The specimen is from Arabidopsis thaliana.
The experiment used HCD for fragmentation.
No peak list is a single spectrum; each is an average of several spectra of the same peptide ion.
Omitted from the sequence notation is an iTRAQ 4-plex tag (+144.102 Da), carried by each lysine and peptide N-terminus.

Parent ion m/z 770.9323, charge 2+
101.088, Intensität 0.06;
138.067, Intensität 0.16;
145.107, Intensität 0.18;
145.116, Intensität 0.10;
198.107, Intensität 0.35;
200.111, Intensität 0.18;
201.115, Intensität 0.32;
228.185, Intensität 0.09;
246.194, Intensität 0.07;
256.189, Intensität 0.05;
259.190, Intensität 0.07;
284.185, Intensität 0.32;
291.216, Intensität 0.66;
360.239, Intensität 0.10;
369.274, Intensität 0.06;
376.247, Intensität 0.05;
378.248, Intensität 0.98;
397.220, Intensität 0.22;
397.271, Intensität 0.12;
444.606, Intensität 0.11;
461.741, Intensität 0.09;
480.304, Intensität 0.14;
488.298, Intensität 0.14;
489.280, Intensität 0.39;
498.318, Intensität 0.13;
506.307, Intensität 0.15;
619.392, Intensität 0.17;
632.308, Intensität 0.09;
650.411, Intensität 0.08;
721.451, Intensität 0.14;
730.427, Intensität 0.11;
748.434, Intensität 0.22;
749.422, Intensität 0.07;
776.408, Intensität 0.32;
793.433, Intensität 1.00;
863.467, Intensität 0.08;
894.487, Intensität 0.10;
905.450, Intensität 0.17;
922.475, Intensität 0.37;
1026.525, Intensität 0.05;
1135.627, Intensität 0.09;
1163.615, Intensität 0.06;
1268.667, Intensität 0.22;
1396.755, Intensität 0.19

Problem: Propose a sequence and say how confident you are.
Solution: RLTYDEIQSK
Confidence: almost certain

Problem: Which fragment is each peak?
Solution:
m/z 145.107: cleaved tag
m/z 291.216: y1
m/z 360.239: y2-H2O
m/z 378.248: y2
m/z 397.220: b5++
m/z 397.271: b2-NH3
m/z 461.741: b6++
m/z 488.298: y3-H2O
m/z 489.280: y3-NH3
m/z 498.318: b3-NH3
m/z 506.307: y3
m/z 619.392: y4
m/z 730.427: y5-H2O
m/z 748.434: y5
m/z 776.408: b5-NH3
m/z 793.433: b5
m/z 863.467: y6
m/z 894.487: a6
m/z 905.450: b6-NH3
m/z 922.475: b6
m/z 1026.525: y7
m/z 1135.627: a8
m/z 1163.615: b8

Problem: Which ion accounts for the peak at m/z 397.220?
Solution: The annotation at m/z 397.220 is b5++, which stands for the first 5 residues (RLTYD), charge 2+.

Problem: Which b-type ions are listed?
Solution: b5, b6 and b8.

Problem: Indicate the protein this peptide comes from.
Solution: Oxygen-evolving enhancer protein 1-1, chloroplastic (PSBO1, P23321), residues 91 to 100; the same sequence is also encoded elsewhere (other genes: 1).

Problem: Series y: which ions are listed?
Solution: y1, y2, y3, y4, y5, y6 and y7.